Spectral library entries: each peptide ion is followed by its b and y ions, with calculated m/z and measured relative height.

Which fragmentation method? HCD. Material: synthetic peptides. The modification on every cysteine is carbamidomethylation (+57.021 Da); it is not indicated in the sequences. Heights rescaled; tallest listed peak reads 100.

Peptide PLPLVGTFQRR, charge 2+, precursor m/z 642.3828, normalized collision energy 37
mz 175.119 | ab 30 | id y1
mz 211.144 | ab 36 | id b2
mz 308.197 | ab 4 | id b3
mz 421.281 | ab 3 | id b4
mz 432.246 | ab 4 | id y7^2
mz 488.788 | ab 3 | id y8^2
mz 537.314 | ab 100 | id y9^2
mz 593.856 | ab 12 | id y10^2
mz 707.395 | ab 3 | id y5
mz 764.416 | ab 8 | id y6
mz 863.485 | ab 5 | id y7
mz 976.569 | ab 3 | id y8
mz 1073.621 | ab 10 | id y9
mz 1109.647 | ab 2 | id b10

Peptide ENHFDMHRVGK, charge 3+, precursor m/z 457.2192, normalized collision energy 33
mz 147.113 | ab 25 | id y1
mz 204.134 | ab 24 | id y2
mz 244.093 | ab 6 | id b2
mz 298.685 | ab 42 | id y5^2
mz 303.203 | ab 15 | id y3
mz 364.205 | ab 100 | id y6^2
mz 381.152 | ab 15 | id b3
mz 421.719 | ab 25 | id y7^2
mz 459.304 | ab 53 | id y4
mz 495.253 | ab 56 | id y8^2
mz 563.782 | ab 40 | id y9^2
mz 596.363 | ab 70 | id y5
mz 612.272 | ab 28 | id b10^2
mz 620.804 | ab 8 | id y10^2
mz 643.247 | ab 15 | id b5
mz 727.403 | ab 20 | id y6
mz 842.430 | ab 27 | id y7
mz 989.499 | ab 21 | id y8
mz 1067.448 | ab 2 | id b8

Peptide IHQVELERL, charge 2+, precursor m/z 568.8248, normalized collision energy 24
mz 251.150 | ab 77 | id b2
mz 288.203 | ab 3 | id y2
mz 379.209 | ab 24 | id b3
mz 417.246 | ab 3 | id y3
mz 443.753 | ab 1 | id y7^2
mz 478.277 | ab 9 | id b4
mz 503.277 | ab 11 | id b8^2
mz 512.283 | ab 98 | id y8^2
mz 530.330 | ab 6 | id y4
mz 607.320 | ab 4 | id b5
mz 659.372 | ab 15 | id y5
mz 720.404 | ab 2 | id b6
mz 758.441 | ab 32 | id y6
mz 849.446 | ab 2 | id b7
mz 886.499 | ab 100 | id y7
mz 1023.558 | ab 1 | id y8

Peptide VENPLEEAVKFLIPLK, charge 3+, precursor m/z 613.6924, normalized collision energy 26
mz 147.113 | ab 3 | id y1
mz 229.118 | ab 38 | id b2
mz 343.161 | ab 12 | id b3
mz 357.250 | ab 21 | id y3
mz 429.794 | ab 1 | id y7^2
mz 470.334 | ab 4 | id y4
mz 514.847 | ab 1 | id y9^2
mz 579.368 | ab 2 | id y10^2
mz 643.890 | ab 5 | id y11^2
mz 700.432 | ab 6 | id y12^2
mz 730.486 | ab 3 | id y6
mz 748.958 | ab 71 | id y13^2
mz 805.979 | ab 100 | id y14^2
mz 858.581 | ab 3 | id y7
mz 870.501 | ab 27 | id y15^2
mz 957.650 | ab 1 | id y8
mz 1028.687 | ab 1 | id y9
mz 1157.729 | ab 2 | id y10
mz 1286.772 | ab 2 | id y11

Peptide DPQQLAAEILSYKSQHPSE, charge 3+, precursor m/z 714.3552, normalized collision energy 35
mz 148.060 | ab 20 | id y1
mz 213.087 | ab 24 | id b2
mz 235.092 | ab 19 | id y2
mz 332.145 | ab 100 | id y3
mz 341.146 | ab 24 | id b3
mz 406.698 | ab 1 | id y7^2
mz 469.204 | ab 44 | id y4
mz 488.230 | ab 3 | id y8^2
mz 531.746 | ab 7 | id y9^2
mz 582.288 | ab 15 | id b5
mz 588.288 | ab 8 | id y10^2
mz 597.263 | ab 3 | id y5
mz 644.830 | ab 7 | id y11^2
mz 653.325 | ab 9 | id b6
mz 684.295 | ab 21 | id y6
mz 709.352 | ab 7 | id y12^2
mz 724.362 | ab 8 | id b7
mz 744.870 | ab 10 | id y13^2
mz 780.389 | ab 17 | id y14^2
mz 812.390 | ab 17 | id y7
mz 836.931 | ab 11 | id y15^2
mz 853.405 | ab 11 | id b8
mz 900.960 | ab 4 | id y16^2
mz 966.489 | ab 4 | id b9
mz 975.453 | ab 13 | id y8
mz 1062.485 | ab 34 | id y9
mz 1175.569 | ab 22 | id y10
mz 1288.653 | ab 7 | id y11